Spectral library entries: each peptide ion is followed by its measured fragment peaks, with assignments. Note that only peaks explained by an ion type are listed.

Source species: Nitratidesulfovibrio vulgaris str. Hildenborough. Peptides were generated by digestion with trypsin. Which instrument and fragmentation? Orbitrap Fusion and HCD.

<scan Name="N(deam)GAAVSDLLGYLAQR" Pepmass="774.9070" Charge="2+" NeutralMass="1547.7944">
<productMz>143.119 159.114 171.114 173.057 175.120 187.109 200.104 216.098 244.094 287.136 297.121 299.173 302.136 303.179 315.131 374.216 386.205 396.189 414.200 487.301 501.232 598.250 616.262 650.366 707.387 711.335 729.346 820.471 933.557 1048.583 1117.605 1135.615 1234.683 1305.721 1306.724</productMz>
<I>0.037 0.098 0.035 0.158 0.137 0.081 0.057 0.039 0.743 0.048 0.042 0.027 0.030 0.056 0.649 0.160 0.076 0.030 0.129 0.150 0.029 0.027 0.046 0.125 0.786 0.033 0.058 0.433 0.277 0.238 0.035 1.000 0.245 0.046 0.062</I>
<ann>"internal AV-CO" "internal VS-CO" "internal AV" "b2" "y1" "internal VS" "internal AQ" "a3" "b3" "a4" "b4-H2O" "internal GAAV" "internal VSD" "y2" "b4" "y3" "a5" "b5-H2O" "b5" "y4" "b6" "b7-H2O" "b7" "y5" "y6" "b8-H2O" "b8" "y7" "y8" "y9" "y10-H2O" "y10" "y11" "y12" "y12 isotope"</ann>
</scan>
Conf.: almost certain

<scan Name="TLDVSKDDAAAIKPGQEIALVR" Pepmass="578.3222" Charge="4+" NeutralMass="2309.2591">
<productMz>101.072 187.109 187.145 215.140 216.135 283.140 330.168 458.311 491.789 555.838 612.379 628.021 647.901 699.387 718.932 833.963 885.521 982.570</productMz>
<I>0.038 0.050 1.000 0.201 0.039 0.037 0.035 0.200 0.234 0.164 0.038 0.169 0.130 0.172 0.053 0.137 0.057 0.708</I>
<ann>"imm Q" "internal VS" "a2" "b2" "internal SK" "internal PGQ" "b3" "y4" "y9(2+)" "y10(2+)" "y11(2+)" "y18(3+)" "y12(2+)" "y20(3+)" "y14(2+)" "y16(2+)" "y8" "y9"</ann>
</scan>
Conf.: almost certain